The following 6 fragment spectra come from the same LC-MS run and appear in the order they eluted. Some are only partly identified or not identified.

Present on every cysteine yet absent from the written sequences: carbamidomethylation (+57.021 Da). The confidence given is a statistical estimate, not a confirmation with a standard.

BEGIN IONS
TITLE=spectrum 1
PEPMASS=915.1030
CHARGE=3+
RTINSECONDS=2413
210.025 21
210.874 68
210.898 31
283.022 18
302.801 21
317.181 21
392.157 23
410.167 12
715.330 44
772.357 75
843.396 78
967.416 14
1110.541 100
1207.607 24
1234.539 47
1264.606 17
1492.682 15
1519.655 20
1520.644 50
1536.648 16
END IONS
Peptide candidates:
1. QGPSGASGERGPP(+15.99)GPMGPPGLAGPP(+15.99)GESGR 35%
Peak annotations: 715.330 [y7], 772.357 [y8], 843.396 [y9], 1110.541 [y12], 1207.607 [y13], 1264.606 [y14], 1536.648 [b17], 410.167 [b5-NH3], 967.416 [b11-NH3], 1234.539 [b14-NH3], 1519.655 [b17-NH3]

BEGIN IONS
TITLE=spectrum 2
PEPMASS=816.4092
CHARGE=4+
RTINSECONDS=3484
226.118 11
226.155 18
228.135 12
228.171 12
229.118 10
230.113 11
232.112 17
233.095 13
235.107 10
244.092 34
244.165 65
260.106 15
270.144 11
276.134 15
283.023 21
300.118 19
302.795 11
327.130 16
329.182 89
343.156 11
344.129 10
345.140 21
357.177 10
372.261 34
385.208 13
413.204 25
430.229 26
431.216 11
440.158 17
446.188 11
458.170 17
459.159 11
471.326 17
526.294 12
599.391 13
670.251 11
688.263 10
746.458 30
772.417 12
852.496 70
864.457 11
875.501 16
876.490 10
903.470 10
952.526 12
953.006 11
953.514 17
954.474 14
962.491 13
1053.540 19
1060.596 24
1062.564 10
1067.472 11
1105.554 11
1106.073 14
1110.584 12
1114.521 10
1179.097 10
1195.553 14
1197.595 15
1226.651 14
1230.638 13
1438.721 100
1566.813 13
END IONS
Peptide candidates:
1. SIQMTNQTFSTVENLKPN(+0.98)TSYEFQVKPK isolated at M+2 90%
PTMs: deamidation on N18
Share of listed intensity explained: 40%
Peak annotations: 244.165 [y2], 372.261 [y3], 471.326 [y4], 599.391 [y5], 746.458 [y6], 875.501 [y7], 1226.651 [y10], 1438.721 [y12], 1566.813 [y13], 1105.554 [y19²⁺], 1179.097 [y20²⁺], 329.182 [b3], 226.155 [y2-H2O], 953.006 [y16-H2O²⁺], 1053.540 [y18-NH3²⁺], 357.177 [int. ENL], 953.514 [y16-H2O²⁺ iso1]

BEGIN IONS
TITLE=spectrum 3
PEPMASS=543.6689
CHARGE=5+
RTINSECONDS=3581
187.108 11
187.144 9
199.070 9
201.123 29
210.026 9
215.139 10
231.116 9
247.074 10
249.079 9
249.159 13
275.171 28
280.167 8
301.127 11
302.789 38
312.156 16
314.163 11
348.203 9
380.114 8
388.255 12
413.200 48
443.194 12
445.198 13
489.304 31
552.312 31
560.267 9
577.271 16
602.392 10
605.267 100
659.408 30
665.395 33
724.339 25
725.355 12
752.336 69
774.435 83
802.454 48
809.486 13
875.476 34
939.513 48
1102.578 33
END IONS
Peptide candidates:
1. MN(+0.98)LTVMCPSIDPLHYHHLTYIR isolated at M+2 90%
PTMs: deamidation on N2
Share of listed intensity explained: 28%
Peak annotations: 552.312 [y4], 665.395 [y5], 802.454 [y6], 939.513 [y7], 1102.578 [y8], 247.074 [b2], 443.194 [b4-H2O], 348.203 [int. PLH], 413.200 [int. PSID]

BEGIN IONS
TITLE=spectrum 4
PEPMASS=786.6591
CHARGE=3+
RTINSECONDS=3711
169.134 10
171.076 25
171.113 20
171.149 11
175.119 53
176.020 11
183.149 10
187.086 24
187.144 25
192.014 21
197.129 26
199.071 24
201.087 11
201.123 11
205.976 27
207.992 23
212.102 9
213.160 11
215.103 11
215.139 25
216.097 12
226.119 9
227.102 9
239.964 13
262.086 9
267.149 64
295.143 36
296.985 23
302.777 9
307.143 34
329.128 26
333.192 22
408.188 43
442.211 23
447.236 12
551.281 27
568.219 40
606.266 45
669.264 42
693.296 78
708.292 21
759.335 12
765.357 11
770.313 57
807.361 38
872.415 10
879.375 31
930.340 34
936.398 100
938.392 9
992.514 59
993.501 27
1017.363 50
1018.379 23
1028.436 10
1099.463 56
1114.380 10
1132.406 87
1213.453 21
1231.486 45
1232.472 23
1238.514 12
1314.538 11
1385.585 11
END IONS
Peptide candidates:
1. FFAEN(+0.98)ETWVVDSCTTCTCK isolated at M+2 85%
PTMs: deamidation on N5
Share of listed intensity explained: 32%
Peak annotations: 307.143 [y2], 408.188 [y3], 568.219 [y4], 669.264 [y5], 770.313 [y6], 930.340 [y7], 1017.363 [y8], 1132.406 [y9], 1231.486 [y10], 295.143 [b2], 1114.380 [y9-H2O], 1213.453 [y10-H2O], 267.149 [a2]

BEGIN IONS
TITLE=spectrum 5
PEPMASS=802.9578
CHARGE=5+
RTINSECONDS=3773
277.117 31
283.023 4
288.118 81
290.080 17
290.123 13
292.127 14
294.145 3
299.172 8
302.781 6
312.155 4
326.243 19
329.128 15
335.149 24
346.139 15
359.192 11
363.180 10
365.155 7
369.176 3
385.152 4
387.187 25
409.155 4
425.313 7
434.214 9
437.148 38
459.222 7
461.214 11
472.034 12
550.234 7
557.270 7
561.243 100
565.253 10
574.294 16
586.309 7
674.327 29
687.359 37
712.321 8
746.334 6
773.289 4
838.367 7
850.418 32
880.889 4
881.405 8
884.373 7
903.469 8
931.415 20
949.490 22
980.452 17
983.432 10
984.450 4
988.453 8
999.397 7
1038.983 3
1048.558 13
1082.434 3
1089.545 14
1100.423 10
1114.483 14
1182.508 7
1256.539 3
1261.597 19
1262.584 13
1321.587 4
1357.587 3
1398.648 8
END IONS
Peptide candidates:
1. DTAVFECLPQHAMFGNDTITCTTHGN(+0.98)WTKLPECR isolated at M+2 90%
PTMs: deamidation on N26
Share of listed intensity explained: 46%
Peak annotations: 335.149 [y2], 561.243 [y4], 674.327 [y5], 903.469 [y7], 1089.545 [y8], 1261.597 [y10], 1398.648 [y11], 880.889 [y14²⁺], 931.415 [y15²⁺], 288.118 [b3], 387.187 [b4], 369.176 [b4-H2O], 359.192 [a4], 434.214 [int. PQHA], 437.148 [int. FEC], 550.234 [int. FECL], 565.253 [int. PQHAM], 712.321 [int. PQHAMF]

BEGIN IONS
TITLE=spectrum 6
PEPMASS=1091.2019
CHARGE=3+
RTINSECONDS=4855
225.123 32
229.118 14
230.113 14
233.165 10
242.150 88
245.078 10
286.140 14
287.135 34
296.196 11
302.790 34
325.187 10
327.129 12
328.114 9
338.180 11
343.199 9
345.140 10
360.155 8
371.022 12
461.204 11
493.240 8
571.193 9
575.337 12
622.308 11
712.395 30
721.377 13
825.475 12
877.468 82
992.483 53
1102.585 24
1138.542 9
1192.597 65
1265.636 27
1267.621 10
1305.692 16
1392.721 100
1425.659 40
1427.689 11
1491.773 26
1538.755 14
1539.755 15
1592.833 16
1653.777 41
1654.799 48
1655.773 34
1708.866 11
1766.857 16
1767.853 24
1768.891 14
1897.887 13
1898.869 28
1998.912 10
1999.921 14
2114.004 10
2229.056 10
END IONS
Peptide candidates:
1. LQTN(+0.98)AMDGLVNLTMLDLCYNYLHDSLLK isolated at M+2 45%
2. LQTNAMDGLVN(+0.98)LTMLDLCYNYLHDSLLK isolated at M+2 40%
Peak annotations, taking the likeliest candidate: 575.337 [y5], 712.395 [y6], 825.475 [y7], 1102.585 [y9], 1265.636 [y10], 1425.659 [y11], 1538.755 [y12], 1653.777 [y13], 1766.857 [y14], 1897.887 [y15], 1998.912 [y16], 242.150 [b2], 343.199 [b3], 225.123 [b2-NH3], 325.187 [b3-H2O], 327.129 [int. QTN(+0.98)-H2O], 345.140 [int. QTN(+0.98)], 360.155 [int. MLD], 461.204 [int. TMLD], 1539.755 [y12 iso1], 1767.853 [y14 iso1], 1999.921 [y16 iso1]

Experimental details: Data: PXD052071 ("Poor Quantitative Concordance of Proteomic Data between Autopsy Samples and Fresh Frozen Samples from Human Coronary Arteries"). The sample comes from Homo sapiens. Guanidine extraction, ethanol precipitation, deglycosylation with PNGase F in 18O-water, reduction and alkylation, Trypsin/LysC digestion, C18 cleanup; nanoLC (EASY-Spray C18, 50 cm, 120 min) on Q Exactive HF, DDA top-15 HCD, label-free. Experimental condition: material: left anterior descending coronary artery, distal segment. The enzyme used for digestion was trypsin. Spectra from Q Exactive HF, fragmentation method HCD.